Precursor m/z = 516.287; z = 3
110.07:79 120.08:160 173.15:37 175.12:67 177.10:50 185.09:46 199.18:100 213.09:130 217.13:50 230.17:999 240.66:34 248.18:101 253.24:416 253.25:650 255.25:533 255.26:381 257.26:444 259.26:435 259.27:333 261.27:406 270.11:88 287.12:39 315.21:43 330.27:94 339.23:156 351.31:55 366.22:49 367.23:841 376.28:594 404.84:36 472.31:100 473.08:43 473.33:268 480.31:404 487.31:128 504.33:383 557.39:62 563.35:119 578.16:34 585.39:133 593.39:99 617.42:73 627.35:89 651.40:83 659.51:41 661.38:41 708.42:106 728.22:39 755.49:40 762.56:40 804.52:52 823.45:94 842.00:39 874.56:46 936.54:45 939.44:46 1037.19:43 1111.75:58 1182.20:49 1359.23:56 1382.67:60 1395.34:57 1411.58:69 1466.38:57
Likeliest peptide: (+229.16)-HLM(+15.99)PDGFQK(+229.16)
Estimated confidence: secure
Matched intensity: 41%; Protein: 60S ribosomal protein L32 (MGAL_10B075356, A0A8B6HBC0); Protein's organism: Mytilus galloprovincialis; Neutral mass: 1545.839 Da; Order taken from the database: none
Fragment ions: 110.07 (imm. H), 120.08 (imm. F), 230.17 (tag ion), 240.66 (b2²⁺), 270.11 (int. PDG), 339.23 (a1), 367.23 (b1), 376.28 (y1), 480.31 (b2), 487.31 (y2-NH3), 504.33 (y2), 563.35 (b3-CH4SO), 627.35 (b3), 651.40 (y3), 708.42 (y4), 823.45 (y5)

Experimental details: Species sampled: Mytilus galloprovincialis. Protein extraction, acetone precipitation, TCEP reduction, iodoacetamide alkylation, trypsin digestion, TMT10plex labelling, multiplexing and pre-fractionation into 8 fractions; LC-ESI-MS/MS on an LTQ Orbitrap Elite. Experimental condition: material: oocytes; multiplexed conditions: seawater control, DMSO 1.5 M, ethylene glycol 1.5 M, each cryoprotectant with flash freezing or monitored slow freezing; fraction: 6. Peptides were produced with trypsin as the protease. The measurements were made on LTQ Orbitrap Elite.